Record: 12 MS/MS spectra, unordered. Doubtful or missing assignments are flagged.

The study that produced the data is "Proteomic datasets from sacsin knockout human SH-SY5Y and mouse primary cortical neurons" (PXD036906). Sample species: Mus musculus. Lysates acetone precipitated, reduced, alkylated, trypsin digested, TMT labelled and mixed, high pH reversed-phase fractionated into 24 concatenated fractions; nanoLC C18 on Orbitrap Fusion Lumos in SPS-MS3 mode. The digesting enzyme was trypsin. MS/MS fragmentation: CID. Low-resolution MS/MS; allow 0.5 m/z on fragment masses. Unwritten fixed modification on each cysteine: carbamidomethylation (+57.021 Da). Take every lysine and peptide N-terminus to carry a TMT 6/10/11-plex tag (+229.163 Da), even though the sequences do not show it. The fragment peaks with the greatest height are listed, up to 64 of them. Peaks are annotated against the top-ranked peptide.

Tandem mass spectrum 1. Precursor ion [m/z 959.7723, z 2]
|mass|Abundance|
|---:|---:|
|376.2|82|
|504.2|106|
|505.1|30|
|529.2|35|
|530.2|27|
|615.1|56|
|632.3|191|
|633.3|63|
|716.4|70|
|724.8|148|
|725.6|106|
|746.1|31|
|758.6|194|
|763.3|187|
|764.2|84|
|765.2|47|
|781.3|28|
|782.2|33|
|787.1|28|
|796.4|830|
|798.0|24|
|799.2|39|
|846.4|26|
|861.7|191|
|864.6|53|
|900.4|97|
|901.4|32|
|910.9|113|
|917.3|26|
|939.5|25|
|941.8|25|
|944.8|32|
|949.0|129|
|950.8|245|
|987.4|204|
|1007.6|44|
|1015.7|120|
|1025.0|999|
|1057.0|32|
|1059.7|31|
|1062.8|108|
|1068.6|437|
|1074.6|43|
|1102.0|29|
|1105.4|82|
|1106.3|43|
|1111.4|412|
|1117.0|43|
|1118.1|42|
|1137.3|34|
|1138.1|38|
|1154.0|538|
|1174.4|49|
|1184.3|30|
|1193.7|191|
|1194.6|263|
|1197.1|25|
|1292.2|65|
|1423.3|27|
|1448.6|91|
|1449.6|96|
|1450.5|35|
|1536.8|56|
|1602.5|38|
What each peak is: none made
Best hit: none found

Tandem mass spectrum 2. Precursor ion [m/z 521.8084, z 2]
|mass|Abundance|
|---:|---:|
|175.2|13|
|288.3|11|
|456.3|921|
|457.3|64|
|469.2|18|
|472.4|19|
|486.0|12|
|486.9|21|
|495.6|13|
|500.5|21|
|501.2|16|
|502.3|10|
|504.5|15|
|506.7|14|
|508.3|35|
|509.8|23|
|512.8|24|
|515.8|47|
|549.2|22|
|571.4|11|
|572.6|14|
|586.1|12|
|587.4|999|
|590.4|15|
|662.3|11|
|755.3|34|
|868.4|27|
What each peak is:
y4 456.3
b3 +LED 587.4
b5 +PA 755.3
b6 +I 868.4
precursor-18^2+ 512.8
y4 13C 457.3
Best hit: LEDPAIR (possible, 55%); alternatively LEDPALR (unlikely, 10%); alternatively something else (unlikely, 35%)
Mass alone cannot separate the I and L versions.

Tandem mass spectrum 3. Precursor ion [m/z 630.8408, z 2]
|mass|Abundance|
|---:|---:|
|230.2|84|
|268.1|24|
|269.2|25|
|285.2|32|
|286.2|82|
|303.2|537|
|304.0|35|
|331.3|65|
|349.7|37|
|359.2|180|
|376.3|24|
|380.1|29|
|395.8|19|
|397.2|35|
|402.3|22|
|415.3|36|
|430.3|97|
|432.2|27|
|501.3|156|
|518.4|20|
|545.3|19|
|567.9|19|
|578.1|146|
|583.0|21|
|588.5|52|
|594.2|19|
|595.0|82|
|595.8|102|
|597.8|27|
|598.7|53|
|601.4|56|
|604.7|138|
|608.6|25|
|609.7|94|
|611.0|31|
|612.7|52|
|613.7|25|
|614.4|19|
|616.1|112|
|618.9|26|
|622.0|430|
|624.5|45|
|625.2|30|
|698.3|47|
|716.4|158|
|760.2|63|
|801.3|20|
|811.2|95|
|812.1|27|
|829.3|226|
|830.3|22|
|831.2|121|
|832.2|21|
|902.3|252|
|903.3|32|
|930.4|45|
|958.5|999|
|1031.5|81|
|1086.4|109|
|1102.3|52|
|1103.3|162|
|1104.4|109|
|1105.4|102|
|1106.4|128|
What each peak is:
y2 +QR 303.2
y3 +E 432.2
y6 +QSI 760.2
y7 +A 831.2
y8 +A 902.3
b1 +E 359.2
b2 +A 430.3
b3 +A 501.3
b5 +QS 716.4
b6 +I 829.3
b7 +E 958.5
b8 +Q 1086.4
y2-18 285.2
y2-17 286.2
y5-18 614.4
b5-18 698.3
a1 331.3
a2 402.3
a4 601.4
precursor-18^2+ 622.0
b6 13C 830.3
y7 13C 832.2
y8 13C 903.3
Best hit: EAAQSIEQR (probable, 90%)
Protein: DENN domain-containing protein 5B (Dennd5b, A2RSQ0) | Protein's organism: Mus musculus

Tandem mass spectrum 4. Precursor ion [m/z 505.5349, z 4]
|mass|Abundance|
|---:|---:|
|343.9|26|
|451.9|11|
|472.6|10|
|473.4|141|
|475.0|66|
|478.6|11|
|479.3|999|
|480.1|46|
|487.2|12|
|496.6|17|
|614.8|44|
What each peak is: none made
Best hit: none found

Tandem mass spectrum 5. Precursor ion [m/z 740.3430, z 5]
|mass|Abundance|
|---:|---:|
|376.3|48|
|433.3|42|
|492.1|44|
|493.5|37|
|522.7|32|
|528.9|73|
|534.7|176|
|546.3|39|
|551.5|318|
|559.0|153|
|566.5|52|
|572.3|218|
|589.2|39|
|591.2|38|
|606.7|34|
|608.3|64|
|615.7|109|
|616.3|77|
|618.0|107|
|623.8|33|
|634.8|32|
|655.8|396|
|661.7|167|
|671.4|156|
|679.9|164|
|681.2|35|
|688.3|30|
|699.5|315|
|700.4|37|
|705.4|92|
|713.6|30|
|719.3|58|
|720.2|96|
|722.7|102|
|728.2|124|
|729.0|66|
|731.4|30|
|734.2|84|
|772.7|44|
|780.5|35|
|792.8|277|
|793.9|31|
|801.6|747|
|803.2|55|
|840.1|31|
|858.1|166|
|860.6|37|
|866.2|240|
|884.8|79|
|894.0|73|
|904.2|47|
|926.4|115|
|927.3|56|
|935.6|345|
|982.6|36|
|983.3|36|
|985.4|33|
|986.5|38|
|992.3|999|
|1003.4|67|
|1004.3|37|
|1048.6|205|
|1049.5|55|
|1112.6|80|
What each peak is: none made
Best hit: none found

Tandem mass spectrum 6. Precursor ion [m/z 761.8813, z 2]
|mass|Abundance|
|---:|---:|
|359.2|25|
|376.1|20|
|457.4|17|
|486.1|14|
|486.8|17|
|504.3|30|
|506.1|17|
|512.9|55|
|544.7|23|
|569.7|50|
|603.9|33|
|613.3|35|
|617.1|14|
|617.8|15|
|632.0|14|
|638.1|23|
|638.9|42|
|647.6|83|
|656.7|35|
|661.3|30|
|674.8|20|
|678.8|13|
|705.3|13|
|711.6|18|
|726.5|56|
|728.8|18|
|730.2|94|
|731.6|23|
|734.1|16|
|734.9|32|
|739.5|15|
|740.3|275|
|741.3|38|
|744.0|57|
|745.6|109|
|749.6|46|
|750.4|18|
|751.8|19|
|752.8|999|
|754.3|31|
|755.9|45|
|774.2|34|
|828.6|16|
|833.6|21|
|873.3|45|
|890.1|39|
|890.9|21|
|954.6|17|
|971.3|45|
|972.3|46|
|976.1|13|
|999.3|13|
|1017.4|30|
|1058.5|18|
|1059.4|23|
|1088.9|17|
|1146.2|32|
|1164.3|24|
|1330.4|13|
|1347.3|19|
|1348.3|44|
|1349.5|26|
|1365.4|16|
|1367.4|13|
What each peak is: none made
Best hit: unassigned

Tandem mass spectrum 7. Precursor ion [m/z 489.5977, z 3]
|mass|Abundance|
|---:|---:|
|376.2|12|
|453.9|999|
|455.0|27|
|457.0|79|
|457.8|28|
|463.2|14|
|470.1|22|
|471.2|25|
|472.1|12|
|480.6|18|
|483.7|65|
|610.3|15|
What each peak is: none made
Best hit: unidentified

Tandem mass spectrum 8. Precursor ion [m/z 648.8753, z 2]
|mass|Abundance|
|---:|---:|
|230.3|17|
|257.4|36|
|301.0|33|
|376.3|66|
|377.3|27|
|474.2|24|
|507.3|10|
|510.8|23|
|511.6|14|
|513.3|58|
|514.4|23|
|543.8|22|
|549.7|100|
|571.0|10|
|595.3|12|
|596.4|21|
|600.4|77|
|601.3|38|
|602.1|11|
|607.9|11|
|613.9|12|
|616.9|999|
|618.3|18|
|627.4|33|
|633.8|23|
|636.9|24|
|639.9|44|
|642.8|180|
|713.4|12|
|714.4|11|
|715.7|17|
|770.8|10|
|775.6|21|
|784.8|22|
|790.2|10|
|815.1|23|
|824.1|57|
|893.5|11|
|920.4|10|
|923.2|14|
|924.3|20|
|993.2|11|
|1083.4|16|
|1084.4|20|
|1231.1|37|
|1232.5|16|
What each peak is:
y1 +K 376.3
precursor-18^2+ 639.9
Best hit: M[Oxidation]AQTIMK (unlikely, 25%); alternatively something else (likely, 75%)

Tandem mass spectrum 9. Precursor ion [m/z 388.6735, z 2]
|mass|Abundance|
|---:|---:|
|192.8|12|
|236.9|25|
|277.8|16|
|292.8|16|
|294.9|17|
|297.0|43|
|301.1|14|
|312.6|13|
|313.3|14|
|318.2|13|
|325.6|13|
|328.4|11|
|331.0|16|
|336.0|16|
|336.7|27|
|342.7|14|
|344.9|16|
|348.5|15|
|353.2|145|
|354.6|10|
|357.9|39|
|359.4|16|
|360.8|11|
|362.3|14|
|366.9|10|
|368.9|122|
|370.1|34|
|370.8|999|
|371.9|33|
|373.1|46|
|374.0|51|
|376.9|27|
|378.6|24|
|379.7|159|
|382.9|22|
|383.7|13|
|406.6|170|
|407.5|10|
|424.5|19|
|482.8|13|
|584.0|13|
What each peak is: none made
Best hit: unknown

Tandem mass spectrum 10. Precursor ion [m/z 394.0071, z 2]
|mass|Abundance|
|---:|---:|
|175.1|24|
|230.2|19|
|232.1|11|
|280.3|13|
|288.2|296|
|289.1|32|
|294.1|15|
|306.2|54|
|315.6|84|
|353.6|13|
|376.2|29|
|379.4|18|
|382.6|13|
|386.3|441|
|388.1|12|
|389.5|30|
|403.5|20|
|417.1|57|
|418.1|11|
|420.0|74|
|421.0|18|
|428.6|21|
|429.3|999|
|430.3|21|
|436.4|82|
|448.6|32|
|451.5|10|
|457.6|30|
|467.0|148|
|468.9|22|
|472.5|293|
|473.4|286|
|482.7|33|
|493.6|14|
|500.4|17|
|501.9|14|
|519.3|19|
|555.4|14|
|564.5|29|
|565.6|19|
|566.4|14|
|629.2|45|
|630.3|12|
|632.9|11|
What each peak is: none made
Best hit: not identified

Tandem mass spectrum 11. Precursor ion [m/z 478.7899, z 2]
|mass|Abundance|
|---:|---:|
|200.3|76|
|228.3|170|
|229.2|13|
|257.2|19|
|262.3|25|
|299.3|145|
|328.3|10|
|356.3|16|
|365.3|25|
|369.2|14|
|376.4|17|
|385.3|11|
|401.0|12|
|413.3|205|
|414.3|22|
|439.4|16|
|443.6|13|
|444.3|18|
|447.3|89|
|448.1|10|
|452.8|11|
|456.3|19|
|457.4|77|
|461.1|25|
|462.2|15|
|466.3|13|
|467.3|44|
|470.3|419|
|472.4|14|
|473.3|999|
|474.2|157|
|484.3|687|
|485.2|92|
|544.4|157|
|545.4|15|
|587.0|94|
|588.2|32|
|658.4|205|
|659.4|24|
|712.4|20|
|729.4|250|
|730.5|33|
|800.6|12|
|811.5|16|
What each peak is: none made
Best hit: no confident match

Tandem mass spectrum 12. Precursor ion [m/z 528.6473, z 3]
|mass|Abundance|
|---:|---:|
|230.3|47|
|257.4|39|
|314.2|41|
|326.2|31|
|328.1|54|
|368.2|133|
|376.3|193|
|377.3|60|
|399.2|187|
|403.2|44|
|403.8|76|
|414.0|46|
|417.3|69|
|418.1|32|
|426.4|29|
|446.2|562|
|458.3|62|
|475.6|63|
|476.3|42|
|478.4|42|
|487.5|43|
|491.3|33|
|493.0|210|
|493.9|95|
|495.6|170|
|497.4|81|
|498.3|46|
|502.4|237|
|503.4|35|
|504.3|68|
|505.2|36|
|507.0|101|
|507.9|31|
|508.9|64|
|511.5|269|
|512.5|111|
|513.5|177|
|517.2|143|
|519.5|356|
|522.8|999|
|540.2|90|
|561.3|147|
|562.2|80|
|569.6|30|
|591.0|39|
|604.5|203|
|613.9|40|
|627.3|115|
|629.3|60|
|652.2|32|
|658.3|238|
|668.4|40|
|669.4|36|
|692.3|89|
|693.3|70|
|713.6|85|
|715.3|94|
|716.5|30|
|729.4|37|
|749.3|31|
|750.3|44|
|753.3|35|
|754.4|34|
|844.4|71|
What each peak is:
y1 +K 376.3
y2 +H 513.5
y3 +N 627.3
y6^2+ +SQI 478.4
b4 629.3
b6 +SQ 844.4
a3 502.4
precursor-18^3+ 522.8
y1 13C 377.3
Best hit: AQTVSQINHK (possible, 50%); alternatively something else (possible, 50%)